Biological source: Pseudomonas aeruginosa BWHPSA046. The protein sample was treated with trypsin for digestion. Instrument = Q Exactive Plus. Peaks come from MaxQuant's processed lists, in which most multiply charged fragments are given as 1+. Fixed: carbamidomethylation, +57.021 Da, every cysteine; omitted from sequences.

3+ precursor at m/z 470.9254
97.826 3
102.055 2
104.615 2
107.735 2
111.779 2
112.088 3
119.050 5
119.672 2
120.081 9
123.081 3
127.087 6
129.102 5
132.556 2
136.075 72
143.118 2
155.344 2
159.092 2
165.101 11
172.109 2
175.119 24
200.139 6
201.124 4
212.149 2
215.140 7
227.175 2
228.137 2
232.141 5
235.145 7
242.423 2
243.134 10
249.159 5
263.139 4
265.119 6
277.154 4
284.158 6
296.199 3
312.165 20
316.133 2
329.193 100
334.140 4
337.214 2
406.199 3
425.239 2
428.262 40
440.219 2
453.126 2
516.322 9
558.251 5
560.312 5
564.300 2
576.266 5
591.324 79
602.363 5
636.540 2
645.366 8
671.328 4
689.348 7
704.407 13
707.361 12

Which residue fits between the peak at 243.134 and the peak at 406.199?
The step is 163.065; tyrosine (Y) has residue mass 163.063 and matches it.

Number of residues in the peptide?
12 residues long.

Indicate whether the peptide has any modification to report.
None to report.

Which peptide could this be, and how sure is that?
1. LEYTSLLYVPGR, secure, 99%

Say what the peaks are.
329.193	y3
591.324	y5
136.075	imm Y
428.262	y4
175.119	y1
312.165	y3-NH3
704.407	y6
707.361	b6
165.101	y3(2+)
243.134	b2
215.140	a2
235.145	internal YV-CO
689.348	b6-H2O
265.119	internal YT
232.141	y2
249.159	internal LY-CO
576.266	b5-H2O
263.139	internal YV
277.154	internal LY
201.124	internal SL
406.199	b3
112.088	imm R-NH3
227.175	internal LL
102.055	imm E

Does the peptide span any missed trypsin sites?
No missed cleavages.

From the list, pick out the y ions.
y1, y2, y3, y4, y5 and y6.

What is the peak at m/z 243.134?
m/z 243.134 corresponds to b2, i.e. the first 2 residues (LE), charge 1+.